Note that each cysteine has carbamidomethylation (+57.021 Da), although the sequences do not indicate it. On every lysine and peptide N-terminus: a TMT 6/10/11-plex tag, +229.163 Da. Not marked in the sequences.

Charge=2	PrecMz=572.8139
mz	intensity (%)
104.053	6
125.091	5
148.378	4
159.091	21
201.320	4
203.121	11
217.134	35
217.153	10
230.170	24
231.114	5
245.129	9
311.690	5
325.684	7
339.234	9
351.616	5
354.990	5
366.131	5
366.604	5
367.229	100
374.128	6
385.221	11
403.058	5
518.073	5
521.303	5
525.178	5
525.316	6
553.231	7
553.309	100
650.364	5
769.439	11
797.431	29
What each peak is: 217.153 y2 +VV, 367.229 b1 +H, 553.309 b2 +W, 650.364 b3 +P, 797.431 b4 +F, 339.234 a1, 525.316 a2, 769.439 a4, 217.134 internal-PF-CO, 245.129 internal-PF, 104.053 Imm-M, 159.091 Imm-W, 230.170 intact tag
Sequence: HWPFMVV [high, 98%]
Mods: only the fixed ones | Chemical formula: C54[13C]4H82N11[15N]O10S | Theoretical neutral mass: 1143.6102 Da | Mass error: +2.6 ppm | Bond coverage: 5 of 6 | Protein: Heat shock cognate 71 kDa protein (HSPA8, P11142) | Protein positions: 89-95 | Organism: Homo sapiens | Peptide ends: one end was not made by the enzyme

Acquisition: Source species: Homo sapiens. Sample details: material: lysate mix of HEK293, K-562, HepG2 cells and placenta; method: kinobeads pull-down, TMT labelled. Proteolytic enzyme: trypsin.